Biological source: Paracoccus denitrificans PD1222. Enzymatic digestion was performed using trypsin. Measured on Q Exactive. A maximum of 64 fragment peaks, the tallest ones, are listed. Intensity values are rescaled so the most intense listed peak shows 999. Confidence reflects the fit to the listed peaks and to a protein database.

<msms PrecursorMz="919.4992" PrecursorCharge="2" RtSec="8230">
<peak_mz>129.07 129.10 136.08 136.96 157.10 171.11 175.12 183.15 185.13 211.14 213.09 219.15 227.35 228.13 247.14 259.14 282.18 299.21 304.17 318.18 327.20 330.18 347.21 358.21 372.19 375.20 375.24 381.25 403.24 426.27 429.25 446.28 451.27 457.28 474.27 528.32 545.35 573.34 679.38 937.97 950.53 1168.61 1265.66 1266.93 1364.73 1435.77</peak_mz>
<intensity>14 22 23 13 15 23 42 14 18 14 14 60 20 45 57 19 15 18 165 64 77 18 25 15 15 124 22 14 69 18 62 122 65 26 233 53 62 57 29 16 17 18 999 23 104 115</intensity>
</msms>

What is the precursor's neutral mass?
(m/z − 1.00728) × 2 = 1836.984 Da.

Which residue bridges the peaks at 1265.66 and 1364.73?
The gap amounts to 99.07; the matching residue is valine (V) at residue mass 99.07.

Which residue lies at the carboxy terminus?
That is arginine (R).

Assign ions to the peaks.
y1 at 175.12, y3 at 451.27, y5 at 679.38, y8 at 950.53, y10 at 1168.61, y11 at 1265.66, y12 at 1364.73, y13 at 1435.77, b2 at 157.10, b3 at 304.17, b4 at 403.24, b5 at 474.27, b6 at 573.34, a2 at 129.10, a4 at 375.24, a5 at 446.28, a6 at 545.35, VA internal at 171.11, VF-CO internal at 219.15, VF internal at 247.14, FVA internal at 318.18, immonium Y at 136.08

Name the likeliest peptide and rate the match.
GVFVAVPSMASILDIYR
How sure: near certain
Alternative assignments: n/a

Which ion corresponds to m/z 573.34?
The peak at m/z 573.34 belongs to b6, i.e. the first 6 residues (GVFVAV), charge 1+.